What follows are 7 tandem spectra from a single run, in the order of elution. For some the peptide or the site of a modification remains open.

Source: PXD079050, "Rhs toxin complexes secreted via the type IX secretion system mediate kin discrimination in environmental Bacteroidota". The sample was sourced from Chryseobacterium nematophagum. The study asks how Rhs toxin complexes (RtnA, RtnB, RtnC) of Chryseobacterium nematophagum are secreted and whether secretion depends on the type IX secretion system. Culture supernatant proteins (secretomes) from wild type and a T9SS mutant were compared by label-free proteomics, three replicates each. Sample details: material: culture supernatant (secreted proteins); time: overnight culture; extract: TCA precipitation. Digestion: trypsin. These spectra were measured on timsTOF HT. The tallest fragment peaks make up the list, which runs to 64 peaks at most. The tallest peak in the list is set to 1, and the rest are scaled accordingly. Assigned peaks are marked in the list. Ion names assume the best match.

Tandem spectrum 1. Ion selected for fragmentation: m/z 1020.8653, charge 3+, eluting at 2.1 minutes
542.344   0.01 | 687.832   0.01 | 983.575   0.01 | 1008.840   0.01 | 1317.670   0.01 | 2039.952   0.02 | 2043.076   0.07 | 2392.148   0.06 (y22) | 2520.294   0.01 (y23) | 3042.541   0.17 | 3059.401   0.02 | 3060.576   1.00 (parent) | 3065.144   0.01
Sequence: QSLVLKPETTFIMISGHADIDSAVSC(cam)LK
Match probability: 0.60
Observed mass: 3059.574 Da

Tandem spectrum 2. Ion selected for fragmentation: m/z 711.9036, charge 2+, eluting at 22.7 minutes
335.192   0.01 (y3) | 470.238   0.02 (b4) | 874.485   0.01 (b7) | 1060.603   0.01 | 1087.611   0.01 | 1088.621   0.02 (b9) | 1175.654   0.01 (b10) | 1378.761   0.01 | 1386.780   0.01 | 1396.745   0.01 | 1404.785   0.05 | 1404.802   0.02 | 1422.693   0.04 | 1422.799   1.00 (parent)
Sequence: TRPDKIYTISTK
Match probability: 0.90
Precursor error: +3.4 ppm
Intensity explained: 86%
Observed mass: 1421.793 Da

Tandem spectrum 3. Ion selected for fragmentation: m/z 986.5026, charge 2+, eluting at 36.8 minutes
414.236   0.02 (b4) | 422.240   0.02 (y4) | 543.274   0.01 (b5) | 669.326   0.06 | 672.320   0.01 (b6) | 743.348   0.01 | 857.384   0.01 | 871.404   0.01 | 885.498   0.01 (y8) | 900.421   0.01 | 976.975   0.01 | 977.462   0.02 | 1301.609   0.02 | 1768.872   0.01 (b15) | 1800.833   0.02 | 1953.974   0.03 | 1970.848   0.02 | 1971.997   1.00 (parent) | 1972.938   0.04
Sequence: GEKVEETQWHNLVAFGK
Match probability: 0.90
Precursor error: +2.8 ppm
Intensity explained: 81%
Protein's organism: Chryseobacterium nematophagum
Observed mass: 1970.991 Da
Further peaks fit a co-eluting peptide: AVNHGTYQQIGMPFYDK/2 at m/z 984.97, with 669.326 is y5 | 743.348 is b7 | 857.384 is y7 | 871.404 is b8

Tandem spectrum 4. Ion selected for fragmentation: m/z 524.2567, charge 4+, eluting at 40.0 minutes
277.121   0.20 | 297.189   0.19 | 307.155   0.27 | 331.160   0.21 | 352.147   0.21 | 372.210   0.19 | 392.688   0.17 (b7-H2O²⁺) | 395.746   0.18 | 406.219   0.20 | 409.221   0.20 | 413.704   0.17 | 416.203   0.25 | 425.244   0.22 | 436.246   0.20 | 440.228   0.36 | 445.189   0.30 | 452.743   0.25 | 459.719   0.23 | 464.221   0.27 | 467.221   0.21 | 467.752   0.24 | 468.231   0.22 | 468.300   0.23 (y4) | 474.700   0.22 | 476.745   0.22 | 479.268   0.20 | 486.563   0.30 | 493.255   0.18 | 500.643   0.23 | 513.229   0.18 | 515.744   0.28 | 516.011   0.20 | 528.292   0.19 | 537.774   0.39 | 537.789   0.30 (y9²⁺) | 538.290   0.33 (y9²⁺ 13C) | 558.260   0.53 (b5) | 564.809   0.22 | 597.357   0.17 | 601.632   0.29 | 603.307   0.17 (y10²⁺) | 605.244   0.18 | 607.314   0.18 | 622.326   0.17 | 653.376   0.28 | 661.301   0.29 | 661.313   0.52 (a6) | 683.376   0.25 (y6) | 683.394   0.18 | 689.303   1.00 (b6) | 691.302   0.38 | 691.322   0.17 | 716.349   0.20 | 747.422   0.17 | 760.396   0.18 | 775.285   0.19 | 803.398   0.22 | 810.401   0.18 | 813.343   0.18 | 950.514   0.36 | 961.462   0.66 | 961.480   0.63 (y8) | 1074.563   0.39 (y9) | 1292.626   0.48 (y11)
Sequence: TGRENMLSMLDYSQHIAK
Match probability: 0.90
Precursor error: -2.7 ppm
Intensity explained: 29%
Protein's organism: Chryseobacterium nematophagum
Observed mass: 2092.998 Da

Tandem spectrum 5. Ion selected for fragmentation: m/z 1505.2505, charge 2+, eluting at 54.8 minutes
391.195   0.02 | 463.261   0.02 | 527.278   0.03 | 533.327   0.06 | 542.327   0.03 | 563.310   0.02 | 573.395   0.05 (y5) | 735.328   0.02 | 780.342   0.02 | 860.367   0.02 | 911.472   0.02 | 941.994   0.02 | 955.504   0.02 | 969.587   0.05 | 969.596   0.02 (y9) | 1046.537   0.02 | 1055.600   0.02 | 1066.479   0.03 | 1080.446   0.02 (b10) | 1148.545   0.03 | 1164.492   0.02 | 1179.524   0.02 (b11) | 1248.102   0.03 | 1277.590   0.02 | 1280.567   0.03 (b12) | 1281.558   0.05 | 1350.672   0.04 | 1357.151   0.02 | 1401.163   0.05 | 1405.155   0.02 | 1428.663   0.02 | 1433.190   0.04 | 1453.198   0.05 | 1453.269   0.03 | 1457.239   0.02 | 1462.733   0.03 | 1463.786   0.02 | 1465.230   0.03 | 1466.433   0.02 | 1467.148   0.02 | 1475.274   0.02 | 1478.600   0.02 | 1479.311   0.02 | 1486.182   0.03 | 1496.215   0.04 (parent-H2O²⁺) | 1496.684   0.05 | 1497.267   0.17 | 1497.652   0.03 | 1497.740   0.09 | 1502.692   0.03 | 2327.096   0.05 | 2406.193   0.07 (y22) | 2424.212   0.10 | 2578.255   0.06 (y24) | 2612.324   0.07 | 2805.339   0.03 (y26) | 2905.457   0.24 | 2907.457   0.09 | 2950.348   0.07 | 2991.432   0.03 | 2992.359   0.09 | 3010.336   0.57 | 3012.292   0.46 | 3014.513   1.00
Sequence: GFNIGDTNTC(cam)VTPVMM(ox)QGTPVEATLLVK
Match probability: 0.50
Runners-up: GFNIGDTNTC(cam)VTPVM(ox)MQGTPVEATLLVK, 0.35
These differ only in where the modification sits.
Observed mass: 3008.486 Da

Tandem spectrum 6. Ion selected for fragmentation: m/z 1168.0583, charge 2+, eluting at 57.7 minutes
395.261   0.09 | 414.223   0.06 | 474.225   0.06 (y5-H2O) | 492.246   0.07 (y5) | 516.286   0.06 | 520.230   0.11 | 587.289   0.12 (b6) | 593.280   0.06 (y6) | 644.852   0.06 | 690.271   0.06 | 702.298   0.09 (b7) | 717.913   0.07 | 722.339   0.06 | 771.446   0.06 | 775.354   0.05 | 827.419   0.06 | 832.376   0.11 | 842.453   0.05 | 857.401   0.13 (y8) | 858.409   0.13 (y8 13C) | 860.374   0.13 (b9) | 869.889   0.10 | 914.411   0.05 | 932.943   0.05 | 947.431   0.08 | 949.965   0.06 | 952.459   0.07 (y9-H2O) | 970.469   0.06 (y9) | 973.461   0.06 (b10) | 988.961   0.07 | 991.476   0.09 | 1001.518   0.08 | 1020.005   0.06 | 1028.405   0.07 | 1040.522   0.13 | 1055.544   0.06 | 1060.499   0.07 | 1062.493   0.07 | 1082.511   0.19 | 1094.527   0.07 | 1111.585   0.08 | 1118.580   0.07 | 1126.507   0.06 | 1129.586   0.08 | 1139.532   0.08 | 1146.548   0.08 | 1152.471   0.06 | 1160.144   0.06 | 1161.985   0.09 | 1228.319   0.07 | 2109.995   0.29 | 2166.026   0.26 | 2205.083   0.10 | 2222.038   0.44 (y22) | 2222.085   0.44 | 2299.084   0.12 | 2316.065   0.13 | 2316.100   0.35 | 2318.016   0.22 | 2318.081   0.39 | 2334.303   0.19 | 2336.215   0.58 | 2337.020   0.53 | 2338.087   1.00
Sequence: IGPFGDDASLFSSALTYTSGSNK
Match probability: 0.90
Precursor error: +0.2 ppm
Intensity explained: 16%
Protein's organism: Chryseobacterium nematophagum
Observed mass: 2334.102 Da

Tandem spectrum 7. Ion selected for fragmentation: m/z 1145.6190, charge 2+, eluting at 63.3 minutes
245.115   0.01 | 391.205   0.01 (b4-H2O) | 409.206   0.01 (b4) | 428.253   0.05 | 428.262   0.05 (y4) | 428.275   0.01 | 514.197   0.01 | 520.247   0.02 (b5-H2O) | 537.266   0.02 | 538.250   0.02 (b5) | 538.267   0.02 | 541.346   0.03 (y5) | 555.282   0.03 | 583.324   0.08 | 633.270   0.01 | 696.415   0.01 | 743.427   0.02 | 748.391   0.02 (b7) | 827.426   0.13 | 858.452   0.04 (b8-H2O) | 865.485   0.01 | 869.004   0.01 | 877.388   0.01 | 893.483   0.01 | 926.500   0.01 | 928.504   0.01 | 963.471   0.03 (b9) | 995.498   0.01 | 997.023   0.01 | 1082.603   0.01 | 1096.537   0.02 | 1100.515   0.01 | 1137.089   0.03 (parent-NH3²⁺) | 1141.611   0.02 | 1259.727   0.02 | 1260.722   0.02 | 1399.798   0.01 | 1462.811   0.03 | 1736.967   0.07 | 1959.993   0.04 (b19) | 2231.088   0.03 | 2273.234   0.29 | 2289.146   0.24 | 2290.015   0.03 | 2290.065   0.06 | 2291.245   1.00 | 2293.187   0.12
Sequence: (pyro)-QPVTEPLQSGIVAIDAM(ox)IPVGR
Match probability: 0.90
Precursor error: +8.5 ppm
Intensity explained: 10%
Protein's organism: Chryseobacterium nematophagum
Observed mass: 2289.223 Da